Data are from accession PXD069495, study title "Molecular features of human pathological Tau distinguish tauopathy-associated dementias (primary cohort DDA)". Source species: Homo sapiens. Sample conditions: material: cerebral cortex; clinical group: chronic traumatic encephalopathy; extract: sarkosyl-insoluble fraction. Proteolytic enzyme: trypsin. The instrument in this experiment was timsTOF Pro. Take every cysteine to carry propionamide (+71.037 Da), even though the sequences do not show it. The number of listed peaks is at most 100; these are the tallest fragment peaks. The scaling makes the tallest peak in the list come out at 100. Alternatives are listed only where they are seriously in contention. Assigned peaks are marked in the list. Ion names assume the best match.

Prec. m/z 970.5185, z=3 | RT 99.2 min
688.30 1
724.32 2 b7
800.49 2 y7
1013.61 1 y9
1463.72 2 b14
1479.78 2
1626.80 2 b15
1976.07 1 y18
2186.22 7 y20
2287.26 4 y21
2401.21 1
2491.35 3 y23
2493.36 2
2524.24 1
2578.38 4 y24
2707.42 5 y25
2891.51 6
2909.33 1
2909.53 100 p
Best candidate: TTESGFTPLHIAAHYGNVNVATLLLNR, 90%
PTMs: none | Chemical formula: C130H205N37O39 | Theoretical neutral mass: 2908.5195 Da | Mass error: +4.9 ppm | Bonds covered: 10 of 26 | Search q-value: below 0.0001 | Residues the ladder does not order: G5-F6, P8-L9, H10-H14, G16-V18, N19-V20, A21-R27